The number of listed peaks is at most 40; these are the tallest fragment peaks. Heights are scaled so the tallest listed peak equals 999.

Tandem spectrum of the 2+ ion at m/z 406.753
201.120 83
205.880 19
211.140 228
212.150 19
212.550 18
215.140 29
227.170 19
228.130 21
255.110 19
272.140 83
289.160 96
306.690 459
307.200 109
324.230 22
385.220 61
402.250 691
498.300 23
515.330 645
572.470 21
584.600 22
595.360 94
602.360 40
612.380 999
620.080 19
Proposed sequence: SLPLINR 98%
Modifications: none
Matched intensity: 84%
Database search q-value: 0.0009
Taxon: Rattus norvegicus
Neutral mass: 811.491 Da
Ion assignments:
201.120 83 b2
205.880 19 none
211.140 228 none
212.150 19 none
212.550 18 none
215.140 29 none
227.170 19 none
228.130 21 none
255.110 19 none
272.140 83 y2-NH3
289.160 96 y2
306.690 459 y5 2+
307.200 109 none
324.230 22 none
385.220 61 y3-NH3
402.250 691 y3
498.300 23 y4-NH3
515.330 645 y4
572.470 21 none
584.600 22 none
595.360 94 y5-NH3
602.360 40 none
612.380 999 y5
620.080 19 none

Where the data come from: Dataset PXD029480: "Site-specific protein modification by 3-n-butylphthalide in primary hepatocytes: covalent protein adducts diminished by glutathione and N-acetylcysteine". The sample was taken from Rattus norvegicus. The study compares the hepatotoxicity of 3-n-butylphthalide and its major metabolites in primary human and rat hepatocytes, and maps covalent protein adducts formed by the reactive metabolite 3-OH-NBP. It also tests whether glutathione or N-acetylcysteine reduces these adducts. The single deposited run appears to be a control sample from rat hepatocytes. The peptides result from digestion with trypsin. The instrument was Q Exactive HF-X.